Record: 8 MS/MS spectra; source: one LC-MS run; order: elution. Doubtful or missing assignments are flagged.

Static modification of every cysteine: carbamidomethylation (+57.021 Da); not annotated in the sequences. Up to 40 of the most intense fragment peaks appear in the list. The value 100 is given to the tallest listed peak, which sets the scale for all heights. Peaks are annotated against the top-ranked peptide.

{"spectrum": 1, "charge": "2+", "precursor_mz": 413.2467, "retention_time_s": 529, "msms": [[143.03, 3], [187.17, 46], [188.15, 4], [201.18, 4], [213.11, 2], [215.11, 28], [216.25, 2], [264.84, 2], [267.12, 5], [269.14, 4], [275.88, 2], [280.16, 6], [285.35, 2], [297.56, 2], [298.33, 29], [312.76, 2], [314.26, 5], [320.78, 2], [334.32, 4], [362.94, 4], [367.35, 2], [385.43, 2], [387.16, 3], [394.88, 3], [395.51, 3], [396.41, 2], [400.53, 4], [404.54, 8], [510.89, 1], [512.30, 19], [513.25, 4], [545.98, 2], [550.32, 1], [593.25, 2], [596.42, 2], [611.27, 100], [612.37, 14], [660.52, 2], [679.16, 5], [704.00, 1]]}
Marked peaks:
y5	611.27
a2	187.17
b2	215.11
y4	512.30
y5 isotope	612.37
b6	679.16
b3	314.26
y4 isotope	513.25
y5-H2O	593.25
b5	550.32
Best match: TLVVHEK (prob. 75%)
Precursor neutral mass: 824.479 Da

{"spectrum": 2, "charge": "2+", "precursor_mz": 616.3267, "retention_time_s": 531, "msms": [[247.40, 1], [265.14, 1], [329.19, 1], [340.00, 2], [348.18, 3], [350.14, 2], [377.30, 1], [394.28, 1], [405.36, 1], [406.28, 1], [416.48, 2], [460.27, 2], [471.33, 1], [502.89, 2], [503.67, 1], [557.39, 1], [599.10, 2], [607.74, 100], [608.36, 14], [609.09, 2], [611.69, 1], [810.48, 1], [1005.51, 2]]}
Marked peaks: -
Best match: none found
Precursor neutral mass: 1230.639 Da

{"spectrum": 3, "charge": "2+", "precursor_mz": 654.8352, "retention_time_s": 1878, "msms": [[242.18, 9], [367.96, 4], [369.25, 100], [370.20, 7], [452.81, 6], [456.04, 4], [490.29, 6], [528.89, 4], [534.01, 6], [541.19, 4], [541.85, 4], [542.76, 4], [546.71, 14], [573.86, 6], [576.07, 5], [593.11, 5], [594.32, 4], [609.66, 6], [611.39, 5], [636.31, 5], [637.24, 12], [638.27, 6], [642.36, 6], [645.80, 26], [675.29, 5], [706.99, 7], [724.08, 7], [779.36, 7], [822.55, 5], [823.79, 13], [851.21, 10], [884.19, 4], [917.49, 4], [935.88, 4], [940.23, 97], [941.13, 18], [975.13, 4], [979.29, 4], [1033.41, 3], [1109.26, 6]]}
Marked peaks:
y3	369.25
b8	940.23
prec-H2O++	645.80
b8 isotope	941.13
y9++	546.71
y7	851.21
y3 isotope	370.20
y8++	490.29
y10++	611.39
y8	979.29
Best match: SEIKGFYDPPR (prob. 80%)
Precursor neutral mass: 1307.656 Da

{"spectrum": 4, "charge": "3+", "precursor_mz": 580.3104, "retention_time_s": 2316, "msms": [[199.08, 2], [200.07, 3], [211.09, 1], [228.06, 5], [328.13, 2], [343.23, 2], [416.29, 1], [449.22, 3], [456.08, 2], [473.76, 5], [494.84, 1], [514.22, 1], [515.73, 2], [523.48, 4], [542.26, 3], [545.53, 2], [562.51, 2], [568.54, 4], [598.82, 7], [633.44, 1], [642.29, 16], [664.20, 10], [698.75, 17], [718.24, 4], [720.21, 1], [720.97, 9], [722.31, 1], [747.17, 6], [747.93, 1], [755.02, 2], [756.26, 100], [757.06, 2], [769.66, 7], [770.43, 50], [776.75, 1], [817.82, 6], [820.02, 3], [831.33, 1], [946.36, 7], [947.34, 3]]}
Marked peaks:
y15++	756.26
y14++	720.97
a2	200.07
Best match: NLASKTNVYISSSAGAR (prob. 55%)
Precursor neutral mass: 1737.909 Da

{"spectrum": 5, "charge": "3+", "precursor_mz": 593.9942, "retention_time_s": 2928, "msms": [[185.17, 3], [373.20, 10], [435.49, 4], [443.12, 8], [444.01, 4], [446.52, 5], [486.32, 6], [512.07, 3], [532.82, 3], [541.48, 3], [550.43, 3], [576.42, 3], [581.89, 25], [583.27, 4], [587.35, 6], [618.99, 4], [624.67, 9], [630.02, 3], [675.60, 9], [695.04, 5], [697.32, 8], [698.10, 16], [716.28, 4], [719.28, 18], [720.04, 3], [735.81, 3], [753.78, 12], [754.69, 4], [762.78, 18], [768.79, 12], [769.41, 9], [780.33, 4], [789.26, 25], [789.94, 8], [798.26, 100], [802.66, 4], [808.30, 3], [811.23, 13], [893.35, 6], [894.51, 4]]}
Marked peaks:
b6	698.10
b13++	768.79
y3	373.20
b5	583.27
Best match: [Acetyl]-GQKQVDPVQKKEEPK (prob. 40%) or GQK[Acetyl]QVDPVQKKEEPK (prob. 40%)
Positional isomers that this scan does not fully resolve.
Precursor neutral mass: 1778.961 Da

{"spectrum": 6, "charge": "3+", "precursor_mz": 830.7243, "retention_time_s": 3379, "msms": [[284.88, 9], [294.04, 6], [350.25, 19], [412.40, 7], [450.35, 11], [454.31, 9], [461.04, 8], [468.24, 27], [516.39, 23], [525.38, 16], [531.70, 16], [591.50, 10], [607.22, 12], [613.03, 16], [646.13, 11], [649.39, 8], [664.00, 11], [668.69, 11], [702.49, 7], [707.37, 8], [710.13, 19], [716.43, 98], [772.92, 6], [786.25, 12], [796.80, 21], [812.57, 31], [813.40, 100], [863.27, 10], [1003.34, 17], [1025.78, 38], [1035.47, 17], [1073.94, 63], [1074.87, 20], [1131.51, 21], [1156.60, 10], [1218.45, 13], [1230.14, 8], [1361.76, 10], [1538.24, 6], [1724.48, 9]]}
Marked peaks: -
Best match: unidentified
Precursor neutral mass: 2489.151 Da

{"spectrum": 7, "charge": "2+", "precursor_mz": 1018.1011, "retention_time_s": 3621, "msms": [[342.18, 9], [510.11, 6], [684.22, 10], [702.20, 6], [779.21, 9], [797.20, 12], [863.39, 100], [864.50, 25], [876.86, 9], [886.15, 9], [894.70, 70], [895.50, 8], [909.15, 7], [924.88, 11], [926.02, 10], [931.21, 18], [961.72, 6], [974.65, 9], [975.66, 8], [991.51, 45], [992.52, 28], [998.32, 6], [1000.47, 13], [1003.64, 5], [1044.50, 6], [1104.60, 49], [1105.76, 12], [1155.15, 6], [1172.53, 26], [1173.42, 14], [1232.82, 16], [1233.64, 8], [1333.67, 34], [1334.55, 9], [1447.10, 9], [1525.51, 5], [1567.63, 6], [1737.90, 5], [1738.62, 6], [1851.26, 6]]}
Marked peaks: -
Best match: unknown
Precursor neutral mass: 2034.188 Da

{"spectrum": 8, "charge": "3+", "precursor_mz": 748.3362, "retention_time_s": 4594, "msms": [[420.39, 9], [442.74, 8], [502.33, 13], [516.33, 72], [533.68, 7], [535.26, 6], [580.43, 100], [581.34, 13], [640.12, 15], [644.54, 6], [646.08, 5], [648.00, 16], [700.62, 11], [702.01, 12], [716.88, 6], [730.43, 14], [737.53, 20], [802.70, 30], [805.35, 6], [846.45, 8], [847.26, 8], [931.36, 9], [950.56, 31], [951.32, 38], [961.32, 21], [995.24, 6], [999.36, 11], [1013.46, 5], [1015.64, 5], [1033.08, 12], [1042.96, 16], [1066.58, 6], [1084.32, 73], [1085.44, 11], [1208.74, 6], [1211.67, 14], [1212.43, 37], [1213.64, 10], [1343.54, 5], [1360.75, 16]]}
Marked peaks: -
Best match: no peptide assigned
Precursor neutral mass: 2241.987 Da

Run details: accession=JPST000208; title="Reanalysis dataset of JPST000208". The sample is from Homo sapiens. Sample details: material: cultured cells; health: colorectal cancer; mixed cell lines: SW480 (non-metastatic) and SW620 (metastatic). enzyme=trypsin. Acquired on LTQ Orbitrap Velos. Fragment m/z values are accurate only to about 0.5.